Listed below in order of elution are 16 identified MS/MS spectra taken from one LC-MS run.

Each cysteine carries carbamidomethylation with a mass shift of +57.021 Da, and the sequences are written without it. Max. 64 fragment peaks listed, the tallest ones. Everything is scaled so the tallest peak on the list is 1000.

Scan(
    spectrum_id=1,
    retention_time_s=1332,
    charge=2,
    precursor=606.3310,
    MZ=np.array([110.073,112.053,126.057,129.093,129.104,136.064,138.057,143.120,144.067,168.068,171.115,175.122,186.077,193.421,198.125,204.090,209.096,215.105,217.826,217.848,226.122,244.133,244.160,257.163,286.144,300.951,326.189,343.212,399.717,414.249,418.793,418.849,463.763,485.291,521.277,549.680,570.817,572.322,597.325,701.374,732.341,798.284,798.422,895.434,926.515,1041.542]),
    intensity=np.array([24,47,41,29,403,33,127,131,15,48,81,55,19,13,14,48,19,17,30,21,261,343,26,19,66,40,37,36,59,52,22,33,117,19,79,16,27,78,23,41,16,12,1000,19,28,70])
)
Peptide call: AVDKPESAAPAR (99%)
Fragment ions: a2+ 143.120, b2+ 171.115, y1+ 175.122, int. VD 215.105, int. DK 244.133, b3+ 286.144, y3-NH3+ 326.189, y3+ 343.212, y8++ 399.717, y4+ 414.249, y9++ 463.763, y5+ 485.291, y10++ 521.277, y11++ 570.817, y6+ 572.322, precursor-H2O++ 597.325, y7+ 701.374, y8+ 798.422, y9+ 926.515, y10+ 1041.542

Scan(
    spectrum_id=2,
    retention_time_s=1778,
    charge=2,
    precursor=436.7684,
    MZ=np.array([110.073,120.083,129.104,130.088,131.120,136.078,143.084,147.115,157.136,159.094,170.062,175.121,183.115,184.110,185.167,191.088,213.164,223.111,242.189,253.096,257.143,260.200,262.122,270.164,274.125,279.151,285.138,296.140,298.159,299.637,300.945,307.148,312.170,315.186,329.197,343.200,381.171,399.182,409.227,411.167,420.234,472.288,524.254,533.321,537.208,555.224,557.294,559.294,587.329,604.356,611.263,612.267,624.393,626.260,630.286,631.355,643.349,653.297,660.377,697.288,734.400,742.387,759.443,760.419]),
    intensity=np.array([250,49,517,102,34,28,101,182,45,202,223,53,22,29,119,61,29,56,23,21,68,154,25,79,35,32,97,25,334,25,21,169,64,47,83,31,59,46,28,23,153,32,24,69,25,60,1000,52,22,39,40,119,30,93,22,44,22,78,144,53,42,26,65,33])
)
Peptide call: IVNTQGLK (90%)
Fragment ions: y1-H2O+ 129.104, y1-NH3+ 130.088, y1+ 147.115, a2+ 185.167, b2+ 213.164, y2-H2O+ 242.189, y2+ 260.200, y6-NH3+ 643.349, y6+ 660.377, y7+ 759.443

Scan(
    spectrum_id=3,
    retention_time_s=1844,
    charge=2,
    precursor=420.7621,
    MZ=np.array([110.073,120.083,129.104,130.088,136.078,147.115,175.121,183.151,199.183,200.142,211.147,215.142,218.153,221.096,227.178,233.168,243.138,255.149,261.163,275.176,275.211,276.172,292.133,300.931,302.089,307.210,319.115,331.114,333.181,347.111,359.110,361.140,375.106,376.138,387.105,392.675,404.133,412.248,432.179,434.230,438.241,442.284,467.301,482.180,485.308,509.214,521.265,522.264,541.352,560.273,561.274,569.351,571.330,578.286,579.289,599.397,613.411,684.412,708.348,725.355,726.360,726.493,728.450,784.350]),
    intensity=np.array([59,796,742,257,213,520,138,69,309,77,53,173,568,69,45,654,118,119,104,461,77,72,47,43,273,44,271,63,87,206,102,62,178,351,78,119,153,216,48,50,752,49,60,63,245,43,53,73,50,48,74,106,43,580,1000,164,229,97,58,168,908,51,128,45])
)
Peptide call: RIEGLPR (90%)
Fragment ions: y1+ 175.121, y2-NH3+ 255.149, b5-H2O++ 276.172, precursor-NH3++ 412.248, y4+ 442.284, a5+ 541.352, b5+ 569.351, y5+ 571.330, y6+ 684.412
Likely co-fragmented peptide: IFGSTDAK/2 at m/z 419.73, with y1+ 147.115, y2+ 218.153, b2+ 261.163, y3+ 333.181, y4+ 434.230, y5+ 521.265, y6+ 578.286, y7+ 725.355

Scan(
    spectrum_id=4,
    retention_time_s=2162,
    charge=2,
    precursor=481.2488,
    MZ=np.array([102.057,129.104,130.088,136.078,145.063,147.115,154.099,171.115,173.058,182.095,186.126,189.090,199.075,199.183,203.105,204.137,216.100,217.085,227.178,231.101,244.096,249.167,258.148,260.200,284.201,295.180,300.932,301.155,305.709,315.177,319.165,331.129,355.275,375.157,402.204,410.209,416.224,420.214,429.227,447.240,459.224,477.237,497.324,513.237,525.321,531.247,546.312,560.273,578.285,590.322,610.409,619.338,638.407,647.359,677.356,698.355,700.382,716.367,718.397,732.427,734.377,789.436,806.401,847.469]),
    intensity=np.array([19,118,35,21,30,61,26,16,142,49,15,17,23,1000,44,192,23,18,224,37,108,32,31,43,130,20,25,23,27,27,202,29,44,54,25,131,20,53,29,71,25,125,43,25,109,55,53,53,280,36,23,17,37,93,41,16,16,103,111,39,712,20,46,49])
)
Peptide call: DGAATVGGWK (90%)
Fragment ions: y1-H2O+ 129.104, y1-NH3+ 130.088, a2+ 145.063, y1+ 147.115, b2+ 173.058, a3+ 216.100, b3+ 244.096, y6-H2O++ 315.177, y4-H2O+ 429.227, y4+ 447.240, y5+ 546.312, y6+ 647.359, y7-H2O+ 700.382, y7+ 718.397, y8+ 789.436

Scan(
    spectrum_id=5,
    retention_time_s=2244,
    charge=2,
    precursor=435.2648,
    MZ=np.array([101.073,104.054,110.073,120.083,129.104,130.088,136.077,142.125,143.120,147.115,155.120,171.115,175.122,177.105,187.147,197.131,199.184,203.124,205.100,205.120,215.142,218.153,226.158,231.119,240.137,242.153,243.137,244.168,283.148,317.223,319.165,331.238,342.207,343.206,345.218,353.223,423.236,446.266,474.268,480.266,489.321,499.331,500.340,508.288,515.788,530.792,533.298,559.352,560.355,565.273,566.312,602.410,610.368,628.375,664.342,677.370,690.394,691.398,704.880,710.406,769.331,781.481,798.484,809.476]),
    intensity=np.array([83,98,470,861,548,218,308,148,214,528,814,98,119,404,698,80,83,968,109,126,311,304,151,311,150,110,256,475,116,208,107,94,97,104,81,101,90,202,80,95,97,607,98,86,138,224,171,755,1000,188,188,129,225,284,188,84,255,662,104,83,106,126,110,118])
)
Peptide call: AGIEPAALK (90%)
Fragment ions: a2+ 101.073, y1-H2O+ 129.104, y1-NH3+ 130.088, y1+ 147.115, b3+ 242.153, y3+ 331.238, y5+ 499.331, y6-H2O+ 610.368, y6+ 628.375, y8+ 798.484

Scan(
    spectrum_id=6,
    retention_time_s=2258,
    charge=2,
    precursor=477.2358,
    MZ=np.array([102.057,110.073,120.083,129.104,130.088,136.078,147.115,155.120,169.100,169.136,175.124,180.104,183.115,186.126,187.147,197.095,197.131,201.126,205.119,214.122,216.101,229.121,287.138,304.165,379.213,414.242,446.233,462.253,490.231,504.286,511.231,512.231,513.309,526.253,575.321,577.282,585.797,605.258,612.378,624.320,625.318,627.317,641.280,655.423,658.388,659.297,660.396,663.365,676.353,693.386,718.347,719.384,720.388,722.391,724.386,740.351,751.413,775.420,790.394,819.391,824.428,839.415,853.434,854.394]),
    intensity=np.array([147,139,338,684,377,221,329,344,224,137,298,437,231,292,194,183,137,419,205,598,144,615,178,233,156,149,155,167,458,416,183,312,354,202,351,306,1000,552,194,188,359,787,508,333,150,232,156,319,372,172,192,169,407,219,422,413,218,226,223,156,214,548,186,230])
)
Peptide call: VNVDM[Oxidation]FGR (99%)
Fragment ions: immonium F 120.083, y1+ 175.124, a2+ 186.126, b2-NH3+ 197.095, b2+ 214.122, y3+ 379.213, y4-CH4SO+ 462.253, y4+ 526.253, y5-CH4SO+ 577.282, y5+ 641.280, y6-CH4SO+ 676.353, y6+ 740.351, y7-CH4SO+ 790.394, y7+ 854.394

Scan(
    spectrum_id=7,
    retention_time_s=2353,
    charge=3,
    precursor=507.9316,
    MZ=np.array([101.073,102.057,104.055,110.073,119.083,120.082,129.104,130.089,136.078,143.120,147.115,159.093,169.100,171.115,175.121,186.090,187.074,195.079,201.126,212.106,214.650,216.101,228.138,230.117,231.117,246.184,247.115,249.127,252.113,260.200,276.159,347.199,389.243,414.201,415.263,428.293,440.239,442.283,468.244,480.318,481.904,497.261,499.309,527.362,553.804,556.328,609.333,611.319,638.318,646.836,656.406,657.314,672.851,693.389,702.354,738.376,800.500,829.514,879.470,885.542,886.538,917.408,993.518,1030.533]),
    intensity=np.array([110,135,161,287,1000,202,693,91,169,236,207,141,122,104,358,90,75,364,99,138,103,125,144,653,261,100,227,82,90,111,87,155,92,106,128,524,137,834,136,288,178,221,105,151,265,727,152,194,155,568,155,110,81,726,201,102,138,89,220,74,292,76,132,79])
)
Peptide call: TQADLNWHNPAVR (99%)
Fragment ions: immonium Q 101.073, immonium H 110.073, int. AV-CO 143.120, immonium W 159.093, int. PA 169.100, int. AV 171.115, y1+ 175.121, int. AD 187.074, b2-H2O+ 212.106, int. LN 228.138, b2+ 230.117, int. HN 252.113, y6++ 347.199, int. ADLN 414.201, y7++ 440.239, y4+ 442.283, y8++ 497.261, y9++ 553.804, y5+ 556.328, y10++ 611.319, y11-NH3++ 638.318, y11++ 646.836, y6+ 693.389, y12-NH3++ 702.354, y7+ 879.470, y8+ 993.518

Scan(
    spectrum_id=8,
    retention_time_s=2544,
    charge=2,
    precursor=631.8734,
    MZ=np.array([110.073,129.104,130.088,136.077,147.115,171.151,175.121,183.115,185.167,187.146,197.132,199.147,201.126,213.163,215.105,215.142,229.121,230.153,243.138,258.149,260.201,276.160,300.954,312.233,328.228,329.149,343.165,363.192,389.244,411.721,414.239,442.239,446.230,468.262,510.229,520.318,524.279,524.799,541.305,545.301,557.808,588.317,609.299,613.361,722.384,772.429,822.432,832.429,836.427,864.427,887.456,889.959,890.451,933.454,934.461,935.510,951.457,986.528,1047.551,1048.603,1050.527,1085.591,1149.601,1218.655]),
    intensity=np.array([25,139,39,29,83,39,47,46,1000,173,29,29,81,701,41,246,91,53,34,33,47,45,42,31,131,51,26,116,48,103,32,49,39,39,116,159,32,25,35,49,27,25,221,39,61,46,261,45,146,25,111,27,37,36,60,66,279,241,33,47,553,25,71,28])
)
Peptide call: TIILPHNIADR (99%)
Fragment ions: immonium H 110.073, y1+ 175.121, a2+ 187.146, b2-H2O+ 197.132, b2+ 215.142, b3+ 328.228, y6++ 363.192, y7++ 411.721, y8++ 468.262, y9++ 524.799, y5+ 588.317, y7+ 822.432, y8+ 935.510, y9+ 1048.603
Likely co-fragmented peptide: IVVDNIVM[Oxidation]SEK/2 at m/z 631.85, with y1+ 147.115, b2+ 213.163, y2+ 276.160, b3+ 312.233, y4+ 510.229, b5+ 541.305, y5+ 609.299, y6+ 722.384, y7+ 836.427, y8+ 951.457, y9+ 1050.527, y10+ 1149.601

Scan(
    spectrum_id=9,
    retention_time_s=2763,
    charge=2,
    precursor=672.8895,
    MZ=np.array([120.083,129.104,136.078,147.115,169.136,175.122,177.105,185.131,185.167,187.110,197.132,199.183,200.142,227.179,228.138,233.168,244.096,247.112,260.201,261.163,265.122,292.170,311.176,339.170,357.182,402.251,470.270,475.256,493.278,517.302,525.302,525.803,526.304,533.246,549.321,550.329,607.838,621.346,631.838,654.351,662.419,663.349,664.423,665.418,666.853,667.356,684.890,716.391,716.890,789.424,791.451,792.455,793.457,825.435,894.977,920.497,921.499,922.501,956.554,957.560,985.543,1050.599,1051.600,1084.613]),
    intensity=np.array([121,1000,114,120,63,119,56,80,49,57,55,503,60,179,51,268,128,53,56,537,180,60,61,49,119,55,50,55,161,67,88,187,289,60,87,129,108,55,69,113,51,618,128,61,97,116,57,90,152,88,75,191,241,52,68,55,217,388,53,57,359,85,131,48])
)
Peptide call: IFVPVNTVAEQK (90%)
Fragment ions: immonium F 120.083, y1-H2O+ 129.104, y1+ 147.115, a2+ 233.168, b2+ 261.163, y4+ 475.256, y9++ 493.278, y11-NH3++ 607.838, y7+ 789.424, y9+ 985.543, y10+ 1084.613

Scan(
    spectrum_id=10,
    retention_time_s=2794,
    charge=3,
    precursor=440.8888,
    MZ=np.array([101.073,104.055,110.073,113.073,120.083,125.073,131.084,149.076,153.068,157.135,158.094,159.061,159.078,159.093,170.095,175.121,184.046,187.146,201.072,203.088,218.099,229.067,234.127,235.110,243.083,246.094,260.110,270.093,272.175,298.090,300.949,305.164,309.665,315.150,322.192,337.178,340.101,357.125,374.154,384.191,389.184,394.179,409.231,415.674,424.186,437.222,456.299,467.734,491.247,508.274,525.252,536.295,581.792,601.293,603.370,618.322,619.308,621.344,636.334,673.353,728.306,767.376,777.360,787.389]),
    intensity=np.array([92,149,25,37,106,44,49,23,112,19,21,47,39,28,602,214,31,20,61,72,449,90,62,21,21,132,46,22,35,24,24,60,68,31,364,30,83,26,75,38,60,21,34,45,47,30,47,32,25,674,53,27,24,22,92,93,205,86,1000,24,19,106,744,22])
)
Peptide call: GTLDFNHVDFR (99%)
Fragment ions: immonium H 110.073, immonium F 120.083, a2+ 131.084, y1-NH3+ 158.094, b2+ 159.078, y1+ 175.121, y2-NH3+ 305.164, y2+ 322.192, y5++ 337.178, y3+ 437.222, y7++ 467.734, y8++ 525.252, y4+ 536.295, y9++ 581.792, y5+ 673.353, y6+ 787.389

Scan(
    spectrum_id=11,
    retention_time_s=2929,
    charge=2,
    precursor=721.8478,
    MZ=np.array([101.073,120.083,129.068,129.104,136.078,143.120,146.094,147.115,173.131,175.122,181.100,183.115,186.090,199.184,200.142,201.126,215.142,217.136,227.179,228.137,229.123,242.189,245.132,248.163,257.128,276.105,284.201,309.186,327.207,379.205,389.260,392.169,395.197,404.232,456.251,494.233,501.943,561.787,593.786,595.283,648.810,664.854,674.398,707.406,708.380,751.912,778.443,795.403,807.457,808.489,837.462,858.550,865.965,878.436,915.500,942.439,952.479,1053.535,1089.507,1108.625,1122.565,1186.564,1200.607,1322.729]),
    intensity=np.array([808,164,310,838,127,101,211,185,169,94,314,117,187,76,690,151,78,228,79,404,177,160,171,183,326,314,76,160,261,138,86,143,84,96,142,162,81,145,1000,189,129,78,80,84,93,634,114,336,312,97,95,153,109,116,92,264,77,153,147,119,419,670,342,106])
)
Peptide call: AGQPFM[Oxidation]SLTDMTK (99%)
Fragment ions: a2+ 101.073, immonium F 120.083, b2+ 129.068, y1-H2O+ 129.104, y1+ 147.115, y2+ 248.163, b3+ 257.128, y3+ 379.205, int. PFM[Oxidation] 392.169, y4+ 494.233, y10-CH4SO++ 561.787, y10++ 593.786, y5+ 595.283, y11-H2O++ 648.810, y7+ 795.403, y8-CH4SO+ 878.436, y8+ 942.439, y9+ 1089.507, y10-CH4SO+ 1122.565, y10+ 1186.564

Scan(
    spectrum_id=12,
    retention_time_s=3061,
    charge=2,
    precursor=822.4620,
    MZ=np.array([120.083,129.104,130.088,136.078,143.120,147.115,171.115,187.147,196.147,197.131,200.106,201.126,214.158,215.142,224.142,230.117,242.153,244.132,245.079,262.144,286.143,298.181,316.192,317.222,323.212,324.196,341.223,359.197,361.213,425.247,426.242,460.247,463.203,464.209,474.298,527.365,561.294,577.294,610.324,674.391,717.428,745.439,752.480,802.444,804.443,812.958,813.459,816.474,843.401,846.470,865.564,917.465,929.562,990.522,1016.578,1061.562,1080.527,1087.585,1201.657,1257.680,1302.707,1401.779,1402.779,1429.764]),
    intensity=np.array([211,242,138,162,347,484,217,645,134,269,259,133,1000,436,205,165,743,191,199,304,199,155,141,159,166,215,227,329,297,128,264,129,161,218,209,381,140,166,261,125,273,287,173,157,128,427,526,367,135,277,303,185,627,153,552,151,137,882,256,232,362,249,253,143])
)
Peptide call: TITAGIGLDAGITTPDK (99%)
Fragment ions: y1-H2O+ 129.104, y1-NH3+ 130.088, y1+ 147.115, a2+ 187.147, b2-H2O+ 197.131, b2+ 215.142, int. TAG 230.117, y2-H2O+ 244.132, y2+ 262.144, int. GLD 286.143, b3-H2O+ 298.181, b3+ 316.192, y3+ 359.197, b5-H2O+ 426.242, y4+ 460.247, y5+ 561.294, y6+ 674.391, y8+ 802.444, precursor-H2O++ 813.459, y9+ 917.465, y11+ 1087.585, y13+ 1257.680, y15+ 1429.764
Likely co-fragmented peptide: QIVTNAGLEGSVIVDK/2 at m/z 821.95, with b2+ 242.153, b3+ 341.223, y3+ 361.213, y4+ 474.298, y7+ 717.428, y8+ 846.470, y10+ 1016.578, y12+ 1201.657, y13+ 1302.707, y14+ 1401.779

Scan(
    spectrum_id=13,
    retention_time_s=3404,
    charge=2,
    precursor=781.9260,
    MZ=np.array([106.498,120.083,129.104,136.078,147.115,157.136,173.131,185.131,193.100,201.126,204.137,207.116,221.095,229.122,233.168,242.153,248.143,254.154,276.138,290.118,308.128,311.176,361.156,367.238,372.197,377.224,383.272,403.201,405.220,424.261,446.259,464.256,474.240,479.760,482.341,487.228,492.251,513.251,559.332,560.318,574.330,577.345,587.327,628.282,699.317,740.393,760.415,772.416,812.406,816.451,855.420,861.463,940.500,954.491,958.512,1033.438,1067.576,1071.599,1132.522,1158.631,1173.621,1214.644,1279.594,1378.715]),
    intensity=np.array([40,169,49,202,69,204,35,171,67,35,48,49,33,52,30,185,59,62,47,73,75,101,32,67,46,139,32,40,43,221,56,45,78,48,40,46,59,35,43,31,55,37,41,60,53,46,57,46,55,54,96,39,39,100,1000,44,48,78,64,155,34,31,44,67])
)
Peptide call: ALGYSIPTWQDALK (99%)
Fragment ions: y1-H2O+ 129.104, immonium Y 136.078, y1+ 147.115, a2+ 157.136, int. SI-CO 173.131, b2+ 185.131, int. GY-CO 193.100, int. SI 201.126, int. GY 221.095, b3+ 242.153, int. GYS-H2O 290.118, int. GYS 308.128, a4+ 377.224, b4+ 405.220, a5+ 464.256, b5-H2O+ 474.240, y8++ 479.760, b5+ 492.251, int. PTWQ 513.251, y5+ 574.330, b6-H2O+ 587.327, int. PTWQD 628.282, int. PTWQDA 699.317, y6+ 760.415, y7+ 861.463, y8-H2O+ 940.500, y8+ 958.512, y9+ 1071.599, y10+ 1158.631, y12+ 1378.715
Likely co-fragmented peptide: AYALTHTDCVFLVDTYDTLK/3 at m/z 782.73, with y6+ 740.393, y7+ 855.420, y8+ 954.491, y9+ 1067.576, b10+ 1132.522, y10+ 1214.644, b11+ 1279.594

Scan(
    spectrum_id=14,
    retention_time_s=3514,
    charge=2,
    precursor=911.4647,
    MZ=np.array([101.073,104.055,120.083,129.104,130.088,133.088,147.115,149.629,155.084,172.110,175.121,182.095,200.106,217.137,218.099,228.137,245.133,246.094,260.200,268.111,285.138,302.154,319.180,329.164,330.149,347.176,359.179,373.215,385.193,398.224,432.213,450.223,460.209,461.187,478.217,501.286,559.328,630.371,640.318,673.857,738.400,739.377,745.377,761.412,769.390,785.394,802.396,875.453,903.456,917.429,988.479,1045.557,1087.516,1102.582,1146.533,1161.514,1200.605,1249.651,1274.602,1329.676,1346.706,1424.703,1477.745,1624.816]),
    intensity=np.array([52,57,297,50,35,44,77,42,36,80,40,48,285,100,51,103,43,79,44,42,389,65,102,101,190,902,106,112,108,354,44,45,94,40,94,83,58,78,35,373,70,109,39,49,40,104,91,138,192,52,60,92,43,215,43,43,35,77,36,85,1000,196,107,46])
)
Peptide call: FHLPLNWEPWEPEK (90%)
Fragment ions: immonium F 120.083, y1-H2O+ 129.104, y1-NH3+ 130.088, y1+ 147.115, b2+ 285.138, y3+ 373.215, b3+ 398.224, int. PLNWE 640.318, y6+ 785.394, y11+ 1424.703
Likely co-fragmented peptide: QAFMPFGGINMANNALK/2 at m/z 912.46, with b2+ 200.106, y2+ 260.200, b3+ 347.176, b4+ 478.217, y5+ 559.328, y7+ 761.412, y8+ 875.453, y10+ 1045.557, y11+ 1102.582, y12+ 1249.651, y13+ 1346.706, y14+ 1477.745, y15+ 1624.816

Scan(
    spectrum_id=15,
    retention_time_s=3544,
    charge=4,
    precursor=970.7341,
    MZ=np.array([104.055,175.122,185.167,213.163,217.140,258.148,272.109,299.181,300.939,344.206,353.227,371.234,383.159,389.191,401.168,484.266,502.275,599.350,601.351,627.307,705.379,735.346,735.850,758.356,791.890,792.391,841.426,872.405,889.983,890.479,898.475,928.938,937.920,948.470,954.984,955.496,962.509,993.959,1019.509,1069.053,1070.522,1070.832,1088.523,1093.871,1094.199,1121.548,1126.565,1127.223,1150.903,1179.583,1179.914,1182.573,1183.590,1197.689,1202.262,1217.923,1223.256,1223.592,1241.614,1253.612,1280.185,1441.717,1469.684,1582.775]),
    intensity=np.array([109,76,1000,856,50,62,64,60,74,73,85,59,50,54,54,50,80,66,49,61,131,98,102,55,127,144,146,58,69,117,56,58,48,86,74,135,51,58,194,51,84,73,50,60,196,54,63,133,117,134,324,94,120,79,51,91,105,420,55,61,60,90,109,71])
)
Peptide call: VLMSAVANAEHNYDLDVENLVISEAYANEGPTM[Oxidation]KR (90%)
Fragment ions: immonium M 104.055, y1+ 175.122, a2+ 185.167, b2+ 213.163, int. SAV 258.148, b3+ 344.206, int. MSAV 389.191, b5-H2O+ 484.266, b5+ 502.275, b6+ 601.351, y11++ 627.307, y6+ 705.379, y13++ 735.346, y13++ 13C 735.850, b14++ 758.356, y14++ 791.890, y14++ 13C 792.391, y15++ 841.426, b16++ 872.405, y8+ 948.470, y17++ 954.984, y9+ 1019.509, y19++ 1069.053, y29+++ 1093.871, y29+++ 13C 1094.199, y20++ 1126.565, y32+++ 1179.583, y32+++ 13C 1179.914, y10+ 1182.573, y33+++ 1223.256, y33+++ 13C 1223.592, y11+ 1253.612, y13+ 1469.684, y14+ 1582.775

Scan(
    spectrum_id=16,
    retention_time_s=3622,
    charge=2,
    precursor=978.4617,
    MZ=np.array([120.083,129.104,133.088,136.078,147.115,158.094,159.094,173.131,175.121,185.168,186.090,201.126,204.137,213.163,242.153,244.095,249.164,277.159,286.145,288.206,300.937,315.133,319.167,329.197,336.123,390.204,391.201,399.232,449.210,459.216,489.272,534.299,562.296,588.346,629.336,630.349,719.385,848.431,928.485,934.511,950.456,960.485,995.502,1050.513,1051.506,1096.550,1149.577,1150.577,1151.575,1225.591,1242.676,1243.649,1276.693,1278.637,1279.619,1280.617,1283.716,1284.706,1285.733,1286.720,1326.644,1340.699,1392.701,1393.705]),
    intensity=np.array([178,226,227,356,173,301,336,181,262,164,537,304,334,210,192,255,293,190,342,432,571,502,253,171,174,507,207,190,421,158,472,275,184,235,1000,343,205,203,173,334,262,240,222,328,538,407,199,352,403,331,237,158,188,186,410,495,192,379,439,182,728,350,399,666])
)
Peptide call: NASNGWTETFEMVVADGK (99%)
Fragment ions: immonium F 120.083, y1-H2O+ 129.104, y1+ 147.115, a2+ 158.094, immonium W 159.094, b2+ 186.090, y2+ 204.137, int. ADG 244.095, int. VAD 286.145, y3+ 319.167, y4+ 390.204, y5+ 489.272, y6+ 588.346, y7+ 719.385, y8+ 848.431, y9+ 995.502, y10+ 1096.550, y11+ 1225.591, y12+ 1326.644

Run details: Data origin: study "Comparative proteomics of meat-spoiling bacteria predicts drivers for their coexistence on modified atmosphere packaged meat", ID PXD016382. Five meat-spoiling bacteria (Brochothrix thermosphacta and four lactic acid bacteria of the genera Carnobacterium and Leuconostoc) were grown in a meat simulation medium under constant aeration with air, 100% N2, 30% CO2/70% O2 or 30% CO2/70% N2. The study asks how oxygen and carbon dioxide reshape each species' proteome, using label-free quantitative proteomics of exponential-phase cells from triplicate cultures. Recorded for this sample: material: bacterial cells; medium: meat simulation medium; time: exponential growth phase. Proteolytic enzyme: trypsin. Acquisition details: instrument Q Exactive HF-X, fragmentation HCD.